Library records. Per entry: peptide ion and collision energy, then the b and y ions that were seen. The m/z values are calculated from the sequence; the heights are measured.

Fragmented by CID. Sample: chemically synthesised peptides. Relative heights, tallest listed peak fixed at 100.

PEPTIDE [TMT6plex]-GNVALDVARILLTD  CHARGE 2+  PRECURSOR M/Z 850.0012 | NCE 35
287.192 5 b1
401.235 9 b2
500.303 17 b3
508.293 2 y9^2+
563.333 27 b9^2+
564.835 2 y10^2+
571.340 22 b4
574.345 2 y5
600.353 3 y11^2+
619.875 19 b10^2+
649.888 5 y12^2+
676.417 59 b11^2+
684.424 25 b5
706.909 6 y13^2+
730.446 9 y6
732.959 66 b12^2+
783.482 100 b13^2+
799.451 98 b6
801.483 19 y7
898.520 8 b7
900.551 89 y8
969.557 6 b8
1015.578 30 y9
1125.658 2 b9
1128.662 17 y10
1199.699 22 y11
1238.742 3 b10
1298.768 5 y12
1351.826 3 b11
1412.811 5 y13

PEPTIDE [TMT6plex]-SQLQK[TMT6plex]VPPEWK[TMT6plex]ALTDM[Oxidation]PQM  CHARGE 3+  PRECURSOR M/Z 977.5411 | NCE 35
375.170 5 y3
445.261 2 b2
522.205 30 y4
558.345 30 b3
571.869 95 b6^2+
620.395 5 b7^2+
668.921 2 b8^2+
686.403 5 b4
733.373 14 y10^2+
738.280 2 y6
797.894 5 y11^2+
826.482 5 b10^2+
846.420 9 y12^2+
851.364 2 y7
894.947 39 y13^2+
922.401 41 y8
1005.111 7 b11^2+
1040.630 14 b12^2+
1043.661 11 b5
1097.172 27 b13^2+
1123.110 4 y15^2+
1142.730 52 b6
1147.696 14 b14^2+
1205.209 100 b15^2+
1278.727 16 b16^2+
1279.659 16 y9
1465.738 4 y10
1691.833 4 y12
1788.886 12 y13

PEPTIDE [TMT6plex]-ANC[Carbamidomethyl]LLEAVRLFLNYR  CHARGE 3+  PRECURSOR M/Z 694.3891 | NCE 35
301.207 5 b1
338.182 5 y2
415.250 7 b2
452.225 9 y3
491.285 3 y7^2+
540.819 4 y8^2+
565.309 14 y4
575.281 35 b3
576.338 100 y9^2+
628.853 27 b9^2+
640.859 5 y10^2+
688.365 7 b4
697.401 2 y11^2+
712.378 25 y5
753.943 8 y12^2+
758.929 19 b11^2+
801.449 31 b5
815.471 21 b12^2+
825.462 38 y6
833.958 4 y13^2+
872.492 48 b13^2+
890.980 31 y14^2+
930.492 46 b6
954.024 47 b14^2+
1001.529 15 b7
1100.597 5 b8
1151.668 1 y9

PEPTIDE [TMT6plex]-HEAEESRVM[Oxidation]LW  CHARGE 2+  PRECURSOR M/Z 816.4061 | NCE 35
367.229 40 b1
496.272 60 b2
534.767 40 b7^2+
567.309 20 b3
584.301 20 b8^2+
657.819 60 b9^2+
696.351 60 b4
714.361 100 b10^2+
720.386 40 y5
825.394 80 b5
936.461 20 y7
1136.541 40 y9
1265.583 40 y10

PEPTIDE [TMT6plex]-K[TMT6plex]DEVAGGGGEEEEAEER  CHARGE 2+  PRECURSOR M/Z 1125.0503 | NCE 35
433.204 2 y3
504.241 18 y4
586.837 2 b8^2+
587.428 18 b1
615.348 4 b9^2+
633.284 14 y5
679.869 3 b10^2+
702.455 100 b2
744.391 8 b11^2+
762.326 17 y6
808.912 6 b12^2+
831.498 22 b3
873.433 15 b13^2+
891.369 19 y7
908.952 8 b14^2+
930.566 21 b4
973.473 16 b15^2+
1001.603 20 b5
1020.412 3 y8
1037.995 25 b16^2+
1058.625 8 b6
1077.433 13 y9
1115.646 11 b7
1134.455 5 y10
1172.668 5 b8
1191.476 12 y11
1229.689 3 b9
1248.497 25 y12
1319.535 25 y13
1358.732 20 b10
1418.603 22 y14
1487.774 18 b11
1547.646 58 y15
1616.817 16 b12
1662.672 15 y16
1745.859 15 b13
1816.896 4 b14
1945.939 11 b15

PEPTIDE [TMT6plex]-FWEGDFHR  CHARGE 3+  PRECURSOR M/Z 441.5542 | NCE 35
156.593 10 y2^2+
175.119 14 y1
230.127 75 y3^2+
287.640 22 y4^2+
312.178 41 y2
316.151 100 y5^2+
377.239 20 b1
380.672 4 y6^2+
459.246 51 y3
473.712 2 y7^2+
563.318 96 b2
574.273 47 y4
574.772 12 b7^2+
631.295 96 y5
692.361 59 b3
749.382 12 b4
760.337 8 y6
864.409 39 b5
1011.477 4 b6

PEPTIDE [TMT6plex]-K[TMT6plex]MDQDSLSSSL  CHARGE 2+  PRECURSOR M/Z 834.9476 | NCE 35
538.794 100 b5^2+
582.310 26 b6^2+
587.428 10 b1
593.314 1 y6
638.852 41 b7^2+
682.368 43 b8^2+
708.341 18 y7
718.469 10 b2
725.884 27 b9^2+
769.400 34 b10^2+
961.554 3 b4
1076.581 12 b5
1163.613 3 b6
1276.697 5 b7
1363.729 1 b8

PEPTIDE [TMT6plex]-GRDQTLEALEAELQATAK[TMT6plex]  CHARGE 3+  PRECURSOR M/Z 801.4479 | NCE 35
279.664 3 b3^2+
343.693 6 b4^2+
374.232 2 y5^2+
376.276 41 y1
394.217 1 b5^2+
430.774 2 y6^2+
443.293 2 b2
447.313 39 y2
450.759 3 b6^2+
495.295 1 y7^2+
515.280 15 b7^2+
530.814 5 y8^2+
548.361 77 y3
550.799 16 b8^2+
558.320 14 b3
595.335 2 y9^2+
607.341 22 b9^2+
619.398 81 y4
671.862 50 b10^2+
686.378 3 b4
687.396 2 y11^2+
707.380 51 b11^2+
747.456 75 y5
751.917 8 y12^2+
771.902 100 b12^2+
787.426 7 b5
828.444 60 b13^2+
858.983 2 y14^2+
860.540 27 y6
892.473 84 b14^2+
900.510 3 b6
923.012 5 y15^2+
927.992 76 b15^2+
978.515 38 b16^2+
980.525 2 y16^2+
989.583 15 y7
1014.034 26 b17^2+
1029.553 10 b7
1058.576 2 y17^2+
1060.620 14 y8
1100.590 6 b8
1189.663 6 y9
1213.674 5 b9
1302.747 1 y10
1342.716 5 b10
1373.784 6 y11
1413.754 3 b11
1542.796 7 b12
1655.880 3 b13

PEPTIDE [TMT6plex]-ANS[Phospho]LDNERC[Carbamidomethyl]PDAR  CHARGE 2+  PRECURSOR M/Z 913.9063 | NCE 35
301.207 5 b1
361.183 5 y3
387.687 4 y6^2+
415.250 20 b2
452.209 3 y7^2+
458.236 10 y4
509.230 85 y8^2+
566.744 6 y9^2+
582.249 8 b3
605.277 4 b8^2+
618.266 24 y5
623.286 9 y10^2+
685.292 82 b9^2+
695.333 11 b4
706.785 6 y11^2+
733.818 16 b10^2+
763.806 8 y12^2+
774.368 35 y6
791.332 27 b11^2+
810.360 92 b5
826.851 61 b12^2+
903.410 5 y7
924.403 5 b6
1017.453 100 y8
1053.445 18 b7
1132.480 11 y9
1209.546 13 b8
1245.564 11 y10
1369.577 3 b9
1412.562 10 y11
1466.630 9 b10
1526.605 4 y12
1581.657 72 b11
1652.694 10 b12